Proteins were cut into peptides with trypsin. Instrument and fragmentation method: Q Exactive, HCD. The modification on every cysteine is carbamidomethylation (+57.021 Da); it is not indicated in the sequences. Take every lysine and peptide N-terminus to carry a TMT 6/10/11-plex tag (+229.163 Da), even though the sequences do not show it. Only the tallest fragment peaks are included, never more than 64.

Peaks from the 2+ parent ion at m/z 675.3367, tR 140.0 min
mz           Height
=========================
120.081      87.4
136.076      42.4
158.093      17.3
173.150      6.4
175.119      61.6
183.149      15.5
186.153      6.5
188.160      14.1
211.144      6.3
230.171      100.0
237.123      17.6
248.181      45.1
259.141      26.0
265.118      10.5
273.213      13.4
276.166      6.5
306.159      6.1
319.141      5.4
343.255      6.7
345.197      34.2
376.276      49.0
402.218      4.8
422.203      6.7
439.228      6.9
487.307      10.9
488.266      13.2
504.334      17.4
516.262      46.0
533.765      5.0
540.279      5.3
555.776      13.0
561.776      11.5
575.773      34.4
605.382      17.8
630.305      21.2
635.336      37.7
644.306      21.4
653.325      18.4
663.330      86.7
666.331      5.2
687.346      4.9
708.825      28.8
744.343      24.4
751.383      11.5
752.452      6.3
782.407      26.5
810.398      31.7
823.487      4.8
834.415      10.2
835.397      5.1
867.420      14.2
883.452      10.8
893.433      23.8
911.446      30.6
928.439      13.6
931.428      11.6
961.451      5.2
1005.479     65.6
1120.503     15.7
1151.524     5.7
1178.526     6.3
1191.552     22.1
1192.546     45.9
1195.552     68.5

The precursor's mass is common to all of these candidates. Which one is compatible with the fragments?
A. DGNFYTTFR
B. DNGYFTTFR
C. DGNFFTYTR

Choice C (DGNFFTYTR). Matches among the b and y ions: 8 for A, 5 for B and 13 for C.

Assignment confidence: 0.99
Annotated peaks: y(1) (175.12); y(2) (276.17); y(3) (439.23); y(4) (540.28); y(5) (687.35); y(6) (834.42); y(8) (1005.48); b(1) (345.20); b(2) (402.22); b(3) (516.26); b(4) (663.33); b(5) (810.40); b(6) (911.45); y(1)-NH3 (158.09); y(2)-NH3 (259.14); y(3)-NH3 (422.20); y(7)-NH3 (931.43); b(6)-H2O (893.43); a(3) (488.27); a(4) (635.34); a(5) (782.41); a(6) (883.45); prec-H2O²⁺ (666.33); TY-CO internal (237.12); TY internal (265.12); GNF internal (319.14); immonium F (120.08); immonium Y (136.08); tag ion (230.17)